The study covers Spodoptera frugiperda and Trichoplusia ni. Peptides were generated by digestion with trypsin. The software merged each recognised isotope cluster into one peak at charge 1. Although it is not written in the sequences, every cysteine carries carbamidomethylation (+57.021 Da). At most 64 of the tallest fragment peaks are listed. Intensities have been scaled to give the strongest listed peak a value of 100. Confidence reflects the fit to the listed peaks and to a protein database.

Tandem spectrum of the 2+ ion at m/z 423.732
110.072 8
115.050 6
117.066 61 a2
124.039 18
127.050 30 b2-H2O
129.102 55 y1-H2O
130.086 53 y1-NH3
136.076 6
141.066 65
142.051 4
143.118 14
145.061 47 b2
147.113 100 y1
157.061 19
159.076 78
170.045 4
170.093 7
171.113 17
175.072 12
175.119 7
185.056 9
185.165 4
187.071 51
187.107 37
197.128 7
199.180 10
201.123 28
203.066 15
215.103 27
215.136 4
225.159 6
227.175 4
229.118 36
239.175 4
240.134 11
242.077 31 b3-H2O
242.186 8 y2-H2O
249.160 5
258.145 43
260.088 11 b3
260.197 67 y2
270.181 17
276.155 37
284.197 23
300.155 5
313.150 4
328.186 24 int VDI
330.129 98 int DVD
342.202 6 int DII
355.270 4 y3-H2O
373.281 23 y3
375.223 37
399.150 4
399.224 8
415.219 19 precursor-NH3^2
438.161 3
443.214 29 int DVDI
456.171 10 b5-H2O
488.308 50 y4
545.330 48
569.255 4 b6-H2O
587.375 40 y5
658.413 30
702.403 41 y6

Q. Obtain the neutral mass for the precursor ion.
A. The neutral mass is 845.449 Da, from (m/z − 1.00728) × 2.

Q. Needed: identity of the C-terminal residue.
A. Residue: lysine (K).

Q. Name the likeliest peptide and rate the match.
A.
1. GSDVDIIK: confident, 99%

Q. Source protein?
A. Programmed cell death 6-interacting protein (LOC118270106, A0A9R0D651, Spodoptera frugiperda), residues 13 to 20; it is shared, with other genes numbering 1.